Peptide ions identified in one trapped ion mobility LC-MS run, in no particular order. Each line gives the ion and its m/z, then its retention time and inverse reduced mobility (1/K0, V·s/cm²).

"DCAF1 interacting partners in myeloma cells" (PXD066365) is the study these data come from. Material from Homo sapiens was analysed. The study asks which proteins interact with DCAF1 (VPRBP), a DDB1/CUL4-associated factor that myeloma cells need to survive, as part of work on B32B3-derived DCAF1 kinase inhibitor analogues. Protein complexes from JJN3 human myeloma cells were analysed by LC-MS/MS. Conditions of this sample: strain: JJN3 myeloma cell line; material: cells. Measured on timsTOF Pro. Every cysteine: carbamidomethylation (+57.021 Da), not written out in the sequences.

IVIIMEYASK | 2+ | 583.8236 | 78.6 min | 0.894
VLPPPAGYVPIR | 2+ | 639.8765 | 77.1 min | 0.926
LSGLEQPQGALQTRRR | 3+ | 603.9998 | 65.7 min | 0.890
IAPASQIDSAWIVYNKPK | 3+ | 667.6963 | 80.6 min | 0.933
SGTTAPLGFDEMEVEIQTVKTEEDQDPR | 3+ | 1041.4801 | 98.2 min | 1.052
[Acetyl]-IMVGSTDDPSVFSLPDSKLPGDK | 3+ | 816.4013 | 81.6 min | 0.926
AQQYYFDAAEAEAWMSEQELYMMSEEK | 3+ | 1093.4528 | 112.6 min | 1.100
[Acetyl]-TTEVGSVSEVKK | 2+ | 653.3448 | 46.5 min | 0.949
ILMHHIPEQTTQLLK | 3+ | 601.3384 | 62.9 min | 0.841
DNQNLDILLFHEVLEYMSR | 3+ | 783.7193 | 116.6 min | 0.926
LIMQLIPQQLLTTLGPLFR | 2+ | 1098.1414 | 118.9 min | 1.276
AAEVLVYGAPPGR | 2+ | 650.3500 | 61.4 min | 0.951
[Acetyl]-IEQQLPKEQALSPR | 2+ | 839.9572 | 102.2 min | 1.062
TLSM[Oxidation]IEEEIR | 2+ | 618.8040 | 67.6 min | 0.907
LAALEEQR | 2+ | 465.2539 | 38.4 min | 0.792
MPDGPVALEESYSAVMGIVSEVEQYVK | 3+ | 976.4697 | 119.1 min | 1.169
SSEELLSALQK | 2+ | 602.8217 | 70.5 min | 0.908
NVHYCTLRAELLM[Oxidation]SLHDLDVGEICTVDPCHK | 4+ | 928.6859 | 94.7 min | 0.955
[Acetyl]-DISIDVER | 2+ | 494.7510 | 57.6 min | 0.834
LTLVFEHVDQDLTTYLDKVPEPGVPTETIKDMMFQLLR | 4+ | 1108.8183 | 117.4 min | 1.094
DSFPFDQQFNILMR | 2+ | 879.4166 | 108.6 min | 1.075
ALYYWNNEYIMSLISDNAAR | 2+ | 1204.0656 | 110.8 min | 1.277
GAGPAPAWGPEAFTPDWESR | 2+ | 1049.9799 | 96.8 min | 1.158
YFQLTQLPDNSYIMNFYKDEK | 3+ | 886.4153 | 103.1 min | 1.084
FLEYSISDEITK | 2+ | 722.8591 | 83.9 min | 0.972
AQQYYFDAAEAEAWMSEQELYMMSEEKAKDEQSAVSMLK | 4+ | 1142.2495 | 109.5 min | 1.109
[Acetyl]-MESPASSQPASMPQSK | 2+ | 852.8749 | 59.7 min | 1.022
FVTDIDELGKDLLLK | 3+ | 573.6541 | 101.4 min | 0.897
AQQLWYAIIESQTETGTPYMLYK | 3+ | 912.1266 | 109.5 min | 0.995
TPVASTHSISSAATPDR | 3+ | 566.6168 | 41.4 min | 0.810
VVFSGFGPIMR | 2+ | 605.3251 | 91.1 min | 0.899
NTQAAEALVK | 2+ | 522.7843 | 39.7 min | 0.836
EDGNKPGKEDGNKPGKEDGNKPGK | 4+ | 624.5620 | 11.0 min | 0.850
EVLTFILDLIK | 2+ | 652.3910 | 117.7 min | 0.958
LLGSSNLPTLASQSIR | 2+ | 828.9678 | 102.8 min | 1.075
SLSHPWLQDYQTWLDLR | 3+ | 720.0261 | 103.0 min | 0.896
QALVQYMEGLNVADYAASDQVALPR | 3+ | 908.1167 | 105.7 min | 1.116
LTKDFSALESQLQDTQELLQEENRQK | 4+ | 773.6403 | 95.4 min | 0.957
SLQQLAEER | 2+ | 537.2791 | 49.6 min | 0.851
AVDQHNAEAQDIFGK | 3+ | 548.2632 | 51.2 min | 0.782
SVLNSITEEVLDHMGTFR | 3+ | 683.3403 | 110.0 min | 0.923
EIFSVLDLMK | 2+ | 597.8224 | 106.5 min | 0.908
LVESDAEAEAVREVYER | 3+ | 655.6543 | 75.4 min | 0.923
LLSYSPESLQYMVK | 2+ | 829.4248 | 91.7 min | 1.078
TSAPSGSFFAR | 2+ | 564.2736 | 54.7 min | 0.848
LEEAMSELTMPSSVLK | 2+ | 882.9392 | 92.6 min | 1.083
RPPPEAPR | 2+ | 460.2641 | 43.0 min | 0.779
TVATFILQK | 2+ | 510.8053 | 68.1 min | 0.841
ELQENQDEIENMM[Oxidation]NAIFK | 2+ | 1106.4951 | 109.3 min | 1.230
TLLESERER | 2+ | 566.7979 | 33.5 min | 0.895